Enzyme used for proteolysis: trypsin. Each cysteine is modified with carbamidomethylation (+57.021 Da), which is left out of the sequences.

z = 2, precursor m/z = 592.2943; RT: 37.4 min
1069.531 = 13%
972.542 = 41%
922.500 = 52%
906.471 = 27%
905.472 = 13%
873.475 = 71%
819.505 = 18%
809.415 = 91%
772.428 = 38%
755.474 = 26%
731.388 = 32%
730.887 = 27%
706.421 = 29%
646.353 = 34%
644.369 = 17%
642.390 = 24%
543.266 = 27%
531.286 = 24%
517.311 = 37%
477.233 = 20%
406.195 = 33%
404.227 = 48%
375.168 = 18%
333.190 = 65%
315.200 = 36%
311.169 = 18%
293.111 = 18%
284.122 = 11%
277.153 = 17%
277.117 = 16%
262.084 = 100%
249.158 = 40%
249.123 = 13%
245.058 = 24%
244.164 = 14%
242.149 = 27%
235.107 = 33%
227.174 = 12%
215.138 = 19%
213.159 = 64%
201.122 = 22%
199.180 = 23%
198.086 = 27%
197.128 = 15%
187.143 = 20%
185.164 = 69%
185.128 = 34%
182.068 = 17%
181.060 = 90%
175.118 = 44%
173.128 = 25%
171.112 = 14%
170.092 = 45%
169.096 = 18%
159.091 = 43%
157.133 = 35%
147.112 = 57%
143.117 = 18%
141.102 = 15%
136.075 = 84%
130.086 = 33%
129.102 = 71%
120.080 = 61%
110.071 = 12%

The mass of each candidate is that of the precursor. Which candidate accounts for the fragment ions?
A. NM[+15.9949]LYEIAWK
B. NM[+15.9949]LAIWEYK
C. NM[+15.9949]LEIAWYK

Result: A, NM[+15.9949]LYEIAWK.

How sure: 99%
Annotation: 147.112: y1, 333.190: y2, 404.227: y3, 517.311: y4, 646.353: y5, 809.415: y6, 922.500: y7, 1069.531: y8, 262.084: b2, 375.168: b3, 129.102: y1-H2O, 130.086: y1-NH3, 905.472: y7-NH3, 198.086: b2-CH4SO, 245.058: b2-NH3, 311.169: b3-CH4SO, 406.195: LYE internal, 477.233: YEIA internal, 136.075: imm(Y), 159.091: imm(W)